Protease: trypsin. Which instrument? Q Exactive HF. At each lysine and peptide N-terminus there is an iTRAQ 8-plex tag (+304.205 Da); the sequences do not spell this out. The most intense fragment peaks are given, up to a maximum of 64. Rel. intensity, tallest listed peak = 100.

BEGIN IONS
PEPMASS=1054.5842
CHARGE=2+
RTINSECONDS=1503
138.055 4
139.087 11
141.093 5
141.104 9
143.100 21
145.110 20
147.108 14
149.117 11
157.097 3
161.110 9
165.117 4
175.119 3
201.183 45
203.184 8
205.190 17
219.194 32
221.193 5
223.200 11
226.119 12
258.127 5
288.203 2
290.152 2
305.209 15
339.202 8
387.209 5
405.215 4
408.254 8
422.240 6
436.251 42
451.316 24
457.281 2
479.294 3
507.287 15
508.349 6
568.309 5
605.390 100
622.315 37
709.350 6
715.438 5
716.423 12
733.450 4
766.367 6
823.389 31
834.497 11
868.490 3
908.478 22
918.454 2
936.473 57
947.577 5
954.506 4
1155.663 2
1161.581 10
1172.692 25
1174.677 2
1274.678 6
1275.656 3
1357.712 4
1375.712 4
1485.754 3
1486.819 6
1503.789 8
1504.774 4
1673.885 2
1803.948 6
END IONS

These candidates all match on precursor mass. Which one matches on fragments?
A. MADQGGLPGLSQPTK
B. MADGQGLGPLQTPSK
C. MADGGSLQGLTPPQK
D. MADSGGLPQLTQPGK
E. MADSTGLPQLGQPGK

Candidate D, MADSGGLPQLTQPGK. Match counts for b and y ions: 4 for A, 4 for B, 7 for C, 17 for D and 10 for E.

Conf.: 0.99
Peak identities:
| m/z | ion |
|---|---|
| 451.316 | y1 |
| 605.390 | y3 |
| 733.450 | y4 |
| 834.497 | y5 |
| 947.577 | y6 |
| 1172.692 | y8 |
| 436.251 | b1 |
| 507.287 | b2 |
| 622.315 | b3 |
| 709.350 | b4 |
| 766.367 | b5 |
| 823.389 | b6 |
| 936.473 | b7 |
| 1161.581 | b9 |
| 1274.678 | b10 |
| 1375.712 | b11 |
| 1503.789 | b12 |
| 715.438 | y4-H2O |
| 716.423 | y4-NH3 |
| 1155.663 | y8-NH3 |
| 918.454 | b7-H2O |
| 1357.712 | b11-H2O |
| 1485.754 | b12-H2O |
| 408.254 | a1 |
| 479.294 | a2 |
| 908.478 | a7 |
| 226.119 | int. PQ |
| 339.202 | int. LPQ |
| 568.309 | int. PQLTQ |
| 305.209 | cleaved tag |